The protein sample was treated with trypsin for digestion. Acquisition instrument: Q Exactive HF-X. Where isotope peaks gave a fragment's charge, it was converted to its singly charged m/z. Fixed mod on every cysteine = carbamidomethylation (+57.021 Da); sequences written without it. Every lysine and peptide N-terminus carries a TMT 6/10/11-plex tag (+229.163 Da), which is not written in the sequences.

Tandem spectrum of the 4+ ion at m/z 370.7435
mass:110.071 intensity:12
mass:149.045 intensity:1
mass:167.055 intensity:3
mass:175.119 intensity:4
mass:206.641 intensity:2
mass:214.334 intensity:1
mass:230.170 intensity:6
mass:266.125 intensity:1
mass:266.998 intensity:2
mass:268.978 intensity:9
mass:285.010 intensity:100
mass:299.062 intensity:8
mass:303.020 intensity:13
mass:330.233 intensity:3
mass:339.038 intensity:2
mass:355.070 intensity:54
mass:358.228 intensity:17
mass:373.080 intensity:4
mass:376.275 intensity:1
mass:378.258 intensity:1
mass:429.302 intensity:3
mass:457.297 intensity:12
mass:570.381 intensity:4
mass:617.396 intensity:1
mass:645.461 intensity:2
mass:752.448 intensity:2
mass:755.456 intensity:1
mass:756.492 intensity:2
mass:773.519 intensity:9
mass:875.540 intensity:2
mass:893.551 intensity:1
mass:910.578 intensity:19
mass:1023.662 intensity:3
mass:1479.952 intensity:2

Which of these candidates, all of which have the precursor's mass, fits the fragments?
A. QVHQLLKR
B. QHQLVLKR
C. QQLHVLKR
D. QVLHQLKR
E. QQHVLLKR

Answer: D (QVLHQLKR).

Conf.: very high
Interpreted peaks:
175.119  y1
645.461  y3
773.519  y4
910.578  y5
1023.662  y6
358.228  b1
457.297  b2
570.381  b3
756.492  y4-NH3
893.551  y5-NH3
330.233  a1
429.302  a2
1479.952  precursor
110.071  H immonium
230.170  tag ion